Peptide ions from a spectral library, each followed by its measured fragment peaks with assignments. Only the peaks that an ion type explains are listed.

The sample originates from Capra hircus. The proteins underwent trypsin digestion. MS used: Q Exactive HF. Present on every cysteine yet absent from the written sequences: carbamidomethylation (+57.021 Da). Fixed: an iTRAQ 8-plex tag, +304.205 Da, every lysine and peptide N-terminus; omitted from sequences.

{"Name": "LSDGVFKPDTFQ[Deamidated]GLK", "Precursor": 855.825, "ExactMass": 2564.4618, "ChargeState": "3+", "peakList": {"305.210": [63, "cleaved tag"], "390.298": [18, "a1"], "418.295": [100, "b1"], "451.311": [79, "y1"], "487.317": [25, "b2-H2O"], "505.324": [18, "b2"], "564.403": [17, "y2"], "620.350": [80, "b3"], "677.376": [57, "b4"], "678.396": [30, "b7(2+)"], "750.461": [27, "y4"], "776.441": [60, "b5"], "897.533": [18, "y5"], "923.503": [27, "b6"], "1031.063": [15, "y13(2+)"], "1210.664": [51, "y8"]}}
Estimated confidence: 0.98